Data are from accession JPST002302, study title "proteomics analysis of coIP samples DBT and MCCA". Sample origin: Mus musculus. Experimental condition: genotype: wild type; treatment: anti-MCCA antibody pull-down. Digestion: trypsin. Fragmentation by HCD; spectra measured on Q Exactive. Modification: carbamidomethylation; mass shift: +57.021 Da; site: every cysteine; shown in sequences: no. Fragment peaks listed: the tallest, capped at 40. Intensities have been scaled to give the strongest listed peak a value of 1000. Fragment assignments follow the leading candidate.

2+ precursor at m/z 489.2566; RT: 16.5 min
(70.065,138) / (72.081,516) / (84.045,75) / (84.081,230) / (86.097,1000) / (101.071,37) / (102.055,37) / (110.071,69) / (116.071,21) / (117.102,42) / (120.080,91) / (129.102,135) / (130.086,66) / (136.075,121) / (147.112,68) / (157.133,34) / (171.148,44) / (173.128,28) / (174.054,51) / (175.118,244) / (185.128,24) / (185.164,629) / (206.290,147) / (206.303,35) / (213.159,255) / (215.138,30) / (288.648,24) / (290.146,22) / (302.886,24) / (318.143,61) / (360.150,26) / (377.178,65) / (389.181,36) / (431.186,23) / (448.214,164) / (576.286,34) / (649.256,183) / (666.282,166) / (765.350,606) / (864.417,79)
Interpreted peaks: Imm-V = 72.081 | Imm-L/I = 86.097 | y_1 = 175.118 | a_2 = 185.164 | b_2 = 213.159 | y_2 = 290.146 | VW(diox) internal = 318.143 | y_3-17 = 360.150 | y_3 = 377.178 | VW(diox)A internal = 389.181 | y_4-17 = 431.186 | y_4 = 448.214 | y_5-17 = 649.256 | y_5 = 666.282 | y_6 = 765.350 | y_7 = 864.417
Top candidate: LVVW(diox)ASDR, 0.90
Modifications: dioxidation on W4 | Theoretical neutral mass: 976.4978 Da | Error: +0.9 ppm | Backbone bonds with an ion: 7 of 7 | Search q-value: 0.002 | Precursor neutral mass: 976.499 Da | Stretches of unproven order: none